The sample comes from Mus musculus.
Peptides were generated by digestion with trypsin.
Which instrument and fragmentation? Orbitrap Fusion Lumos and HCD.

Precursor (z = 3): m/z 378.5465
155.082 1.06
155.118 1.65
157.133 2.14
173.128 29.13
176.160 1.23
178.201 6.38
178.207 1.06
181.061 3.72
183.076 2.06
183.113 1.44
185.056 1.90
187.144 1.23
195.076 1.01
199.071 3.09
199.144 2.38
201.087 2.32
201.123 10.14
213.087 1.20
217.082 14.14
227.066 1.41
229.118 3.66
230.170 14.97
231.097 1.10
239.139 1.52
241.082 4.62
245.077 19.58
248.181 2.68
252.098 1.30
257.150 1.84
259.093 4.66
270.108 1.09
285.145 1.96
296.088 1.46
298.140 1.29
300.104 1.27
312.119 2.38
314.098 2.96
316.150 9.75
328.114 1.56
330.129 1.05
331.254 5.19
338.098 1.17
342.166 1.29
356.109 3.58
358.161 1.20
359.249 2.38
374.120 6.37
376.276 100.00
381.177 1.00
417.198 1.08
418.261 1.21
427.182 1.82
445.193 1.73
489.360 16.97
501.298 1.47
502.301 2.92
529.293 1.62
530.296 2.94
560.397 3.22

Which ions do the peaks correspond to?
376.276  y1
489.360  y2
560.397  y3
201.123  b2
316.150  b3
445.193  b4
359.249  y1-NH3
183.113  b2-H2O
298.140  b3-H2O
427.182  b4-H2O
173.128  a2
417.198  a4
183.076  internal EA-H2O
201.087  internal EA
217.082  internal DE-CO
227.066  internal DE-H2O
229.118  internal LD
231.097  internal EE-CO
241.082  internal EE-H2O
245.077  internal DE
259.093  internal EE
312.119  internal EEA-H2O
330.129  internal EEA
356.109  internal DEE-H2O
358.161  internal LDE
374.120  internal DEE
230.170  intact tag

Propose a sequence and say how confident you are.
SLDEEAIK[TMT6plex]
Chance of being right: 99%
Could also be: none

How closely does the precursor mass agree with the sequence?
The theoretical value, m/z 378.5466, yields a relative error of -0.2 ppm.

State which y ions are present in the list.
y1, y2 and y3.